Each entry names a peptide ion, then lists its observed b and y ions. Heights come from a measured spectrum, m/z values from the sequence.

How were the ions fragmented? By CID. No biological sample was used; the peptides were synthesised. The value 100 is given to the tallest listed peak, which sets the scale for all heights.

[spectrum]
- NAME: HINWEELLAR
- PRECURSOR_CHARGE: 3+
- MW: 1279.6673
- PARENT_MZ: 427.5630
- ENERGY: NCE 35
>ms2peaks
175.119:7 (y1)
180.124:2 (y3(2+))
236.666:16 (y4(2+))
246.156:53 (y2)
276.140:17 (b4(2+))
301.187:11 (y5(2+))
340.661:100 (b5(2+))
359.240:92 (y3)
365.193:9 (b3)
365.708:3 (y6(2+))
405.182:58 (b6(2+))
458.748:3 (y7(2+))
461.725:65 (b7(2+))
472.324:61 (y4)
515.769:5 (y8(2+))
518.267:74 (b8(2+))
551.273:33 (b4)
553.785:6 (b9(2+))
601.367:91 (y5)
680.315:28 (b5)
730.409:2 (y6)
809.358:46 (b6)
922.442:10 (b7)

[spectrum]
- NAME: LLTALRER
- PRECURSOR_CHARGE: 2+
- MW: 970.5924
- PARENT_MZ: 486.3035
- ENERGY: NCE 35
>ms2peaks
175.119:54 (y1)
227.175:26 (b2)
287.177:4 (y4(2+))
304.162:15 (y2)
322.696:12 (y5(2+))
328.223:11 (b3)
334.726:2 (b6(2+))
373.219:41 (y6(2+))
399.260:9 (b4)
429.761:34 (y7(2+))
460.263:19 (y3)
512.344:2 (b5)
573.347:12 (y4)
644.384:14 (y5)
668.445:15 (b6)
745.432:43 (y6)
797.488:100 (b7)
858.516:2 (y7)

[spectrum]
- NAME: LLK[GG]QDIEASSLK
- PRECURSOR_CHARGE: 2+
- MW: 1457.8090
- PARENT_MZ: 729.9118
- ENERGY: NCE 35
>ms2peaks
347.229:3 (y3)
434.261:5 (y4)
469.313:24 (b3)
505.298:8 (y5)
597.372:3 (b4)
600.317:4 (b10(2+))
616.828:100 (y10(2+))
634.341:10 (y6)
673.370:25 (y11(2+))
712.399:11 (b5)
747.425:7 (y7)
825.483:4 (b6)
862.452:17 (y8)
954.525:3 (b7)
990.510:27 (y9)
1025.563:3 (b8)
1112.595:2 (b9)
1232.648:6 (y10)
1312.711:2 (b11)

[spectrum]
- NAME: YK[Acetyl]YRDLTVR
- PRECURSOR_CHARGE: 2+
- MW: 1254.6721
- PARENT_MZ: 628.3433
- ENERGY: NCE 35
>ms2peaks
274.187:3 (y2)
334.176:11 (b2)
375.235:5 (y3)
461.759:4 (y7(2+))
488.319:87 (y4)
491.753:2 (b7(2+))
497.239:5 (b3)
541.287:1 (b8(2+))
546.812:3 (y8(2+))
603.346:12 (y5)
653.341:6 (b4)
768.367:100 (b5)
881.452:7 (b6)
922.510:1 (y7)
982.499:13 (b7)
1081.568:30 (b8)

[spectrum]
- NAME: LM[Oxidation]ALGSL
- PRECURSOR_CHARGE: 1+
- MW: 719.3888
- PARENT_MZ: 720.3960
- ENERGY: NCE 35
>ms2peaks
219.134:3 (y2)
261.127:14 (b2)
276.155:7 (y3)
332.164:64 (b3)
389.239:16 (y4)
445.248:73 (b4)
460.277:70 (y5)
502.269:41 (b5)
589.301:100 (b6)
607.312:11 (y6)

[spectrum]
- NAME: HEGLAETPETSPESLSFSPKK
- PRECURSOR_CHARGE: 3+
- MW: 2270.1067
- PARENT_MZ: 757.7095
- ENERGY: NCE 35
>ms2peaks
267.109:16 (b2)
319.151:1 (b6(2+))
324.130:6 (b3)
369.674:3 (b7(2+))
372.261:12 (y3)
403.742:2 (y7(2+))
418.201:1 (b8(2+))
437.214:14 (b4)
447.258:5 (y8(2+))
459.293:13 (y4)
482.722:5 (b9(2+))
508.251:12 (b5)
511.779:2 (y9(2+))
533.246:8 (b10(2+))
560.306:39 (y10(2+))
576.762:4 (b11(2+))
603.822:17 (y11(2+))
606.361:10 (y5)
625.288:6 (b12(2+))
637.294:32 (b6)
654.346:26 (y12(2+))
689.810:4 (b13(2+))
693.393:44 (y6)
718.867:10 (y13(2+))
733.326:9 (b14(2+))
738.342:61 (b7)
767.393:20 (y14(2+))
789.868:3 (b15(2+))
806.477:12 (y7)
817.917:23 (y15(2+))
833.384:6 (b16(2+))
882.439:16 (y16(2+))
893.509:21 (y8)
906.918:2 (b17(2+))
917.957:32 (y17(2+))
950.434:6 (b18(2+))
964.437:30 (b9)
974.499:9 (y18(2+))
998.960:3 (b19(2+))
1003.010:100 (y19(2+))
1022.552:14 (y9)
1063.008:6 (b20(2+))
1065.485:11 (b10)
1067.531:44 (y20(2+))
1119.604:82 (y10)
1152.517:26 (b11)
1206.636:17 (y11)
1307.684:10 (y12)
1378.612:2 (b13)
1436.727:2 (y13)
1533.780:7 (y14)
1634.827:2 (y15)

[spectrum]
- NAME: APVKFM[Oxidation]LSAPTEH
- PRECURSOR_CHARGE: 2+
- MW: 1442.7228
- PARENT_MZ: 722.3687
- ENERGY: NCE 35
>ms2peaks
268.166:2 (b3)
285.119:3 (y2)
396.261:8 (b4)
483.220:33 (y4)
543.329:4 (b5)
554.257:15 (y5)
580.313:2 (b11(2+))
588.790:15 (y10(2+))
638.324:9 (y11(2+))
641.289:17 (y6)
644.834:4 (b12(2+))
686.850:7 (y12(2+))
690.364:100 (b6)
754.373:7 (y7)
803.448:15 (b7)
890.480:14 (b8)
901.408:8 (y8)
961.518:31 (b9)
1048.477:22 (y9)
1159.618:2 (b11)
1176.572:6 (y10)
1275.640:1 (y11)
1288.661:23 (b12)

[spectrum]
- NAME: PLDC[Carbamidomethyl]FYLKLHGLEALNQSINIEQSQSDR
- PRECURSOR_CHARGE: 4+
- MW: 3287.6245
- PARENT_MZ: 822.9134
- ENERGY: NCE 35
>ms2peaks
290.146:4 (y2)
326.171:1 (b3)
360.667:1 (y6(2+))
377.178:11 (y3)
425.188:4 (y7(2+))
481.731:3 (y8(2+))
505.237:11 (y4)
529.606:3 (b13(3+))
538.752:5 (y9(2+))
575.802:2 (b9(2+))
592.269:35 (y5)
595.294:4 (y10(2+))
628.994:5 (b16(3+))
638.810:3 (y11(2+))
644.331:4 (b10(2+))
671.680:26 (b17(3+))
672.842:2 (b11(2+))
700.691:18 (b18(3+))
702.839:8 (y12(2+))
720.327:28 (y6)
729.384:9 (b12(2+))
738.386:11 (b19(3+))
751.380:1 (y20(3+))
759.861:3 (y13(2+))
776.400:78 (b20(3+))
793.905:7 (b13(2+))
796.333:4 (b6)
814.095:100 (b21(3+))
831.773:7 (y22(3+))
849.370:67 (y7)
851.921:24 (y15(2+))
857.109:29 (b22(3+))
885.966:15 (b15(2+))
899.795:49 (b23(3+))
909.417:3 (b7)
916.443:2 (y16(2+))
928.806:33 (b24(3+))
935.151:3 (y24(3+))
942.987:15 (b16(2+))
962.454:17 (y8)
971.492:25 (b25(3+))
1000.503:20 (b26(3+))
1001.495:7 (y18(2+))
1007.017:17 (b17(2+))
1037.512:3 (b8)
1038.845:13 (b27(3+))
1050.533:22 (b18(2+))
1070.025:1 (y19(2+))
1076.497:45 (y9)
1107.075:33 (b19(2+))
1164.096:25 (b20(2+))
1189.581:4 (y10)
1190.614:3 (y21(2+))
1220.638:15 (b21(2+))
1276.613:5 (y11)
1285.160:8 (b22(2+))
1287.655:2 (b10)